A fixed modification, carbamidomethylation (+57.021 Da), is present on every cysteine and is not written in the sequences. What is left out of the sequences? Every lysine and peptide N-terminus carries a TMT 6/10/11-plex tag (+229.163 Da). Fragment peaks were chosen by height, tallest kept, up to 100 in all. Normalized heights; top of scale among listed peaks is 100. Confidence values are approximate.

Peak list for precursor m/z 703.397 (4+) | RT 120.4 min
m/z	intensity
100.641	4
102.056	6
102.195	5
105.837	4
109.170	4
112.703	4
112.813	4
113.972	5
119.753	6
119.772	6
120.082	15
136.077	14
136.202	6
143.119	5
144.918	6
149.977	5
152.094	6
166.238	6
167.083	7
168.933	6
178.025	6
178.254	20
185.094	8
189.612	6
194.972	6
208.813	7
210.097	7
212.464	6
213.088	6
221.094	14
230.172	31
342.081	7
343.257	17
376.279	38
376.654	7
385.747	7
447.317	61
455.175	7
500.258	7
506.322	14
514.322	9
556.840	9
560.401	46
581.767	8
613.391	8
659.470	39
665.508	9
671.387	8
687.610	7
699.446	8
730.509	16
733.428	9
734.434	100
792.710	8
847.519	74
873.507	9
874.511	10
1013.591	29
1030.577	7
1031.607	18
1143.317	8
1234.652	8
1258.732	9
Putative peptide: IYLDLPSVGATENLM[+15.9949]M[+15.9949]AAVLAK, 99%
Calculated mass: 2809.5375 Da; Matched intensity: 62%; Bonds covered: 11 of 21; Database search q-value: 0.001; Observed mass: 2809.559 Da
Fragment ions: 376.279 y1 | 447.317 y2 | 560.401 y3 | 659.470 y4 | 730.509 y5 | 1234.652 y21(2+) | 343.257 b1 | 506.322 b2 | 734.434 b4 | 847.519 b5 | 1031.607 b7 | 1258.732 b10 | 1013.591 b7-18 | 167.083 int. PS-18 | 185.094 int. PS | 102.056 immonium E | 136.077 immonium Y | 230.172 cleaved tag

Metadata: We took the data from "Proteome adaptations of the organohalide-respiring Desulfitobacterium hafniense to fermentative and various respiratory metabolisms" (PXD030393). The sample derives from Desulfitobacterium hafniense DCB-2. Sample details: strain: DCB-2; material: cells; extract: OFF-Gel peptide fraction; fraction: 02. The peptides come from proteins digested with trypsin. Instrument: Orbitrap Fusion Lumos, HCD.